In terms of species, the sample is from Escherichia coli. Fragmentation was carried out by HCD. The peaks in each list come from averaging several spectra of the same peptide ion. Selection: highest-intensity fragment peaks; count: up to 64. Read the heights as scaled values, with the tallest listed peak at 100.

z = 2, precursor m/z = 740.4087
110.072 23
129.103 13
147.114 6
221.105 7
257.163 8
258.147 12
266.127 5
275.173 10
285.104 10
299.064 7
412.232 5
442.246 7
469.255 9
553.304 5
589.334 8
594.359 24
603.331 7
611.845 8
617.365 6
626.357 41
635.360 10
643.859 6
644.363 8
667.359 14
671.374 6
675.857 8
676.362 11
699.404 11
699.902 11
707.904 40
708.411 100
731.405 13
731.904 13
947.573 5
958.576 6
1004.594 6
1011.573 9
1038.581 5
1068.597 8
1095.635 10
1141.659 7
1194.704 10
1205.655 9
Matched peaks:
y1	147.114
y2	275.173
y3	412.232
y4	469.255
y9	1038.581
y11^2	626.357
b4	442.246
b9	1011.573
b10	1068.597
b11	1205.655
b11^2	603.331
b12^2	667.359
y1-H2O	129.103
y2-H2O	257.163
y10-NH3^2	589.334
y11-CH4SO^2	594.359
b9-CH4SO	947.573
b10-CH4SO	1004.594
b11-CH4SO	1141.659
a3	258.147
parent-CH4SO^2	708.411
parent-H2O^2	731.405
parent-NH3^2	731.904
immonium H	110.072
Likeliest peptide: LDGRPVM[+15.9949]IIGHQK
Match confidence: very strong
Mods: oxidation on M7
Molecular formula: C64H110N20O18S
Theoretical neutral mass: 1478.8028 Da
Share of listed intensity explained: 66%
From protein: Acetyl-coenzyme A carboxylase carboxyl transferase subunit alpha (accA, P0ABD5)
Organism: Escherichia coli
Order not fixed by the main ion series: L1-D2, G3-R4, P5-I9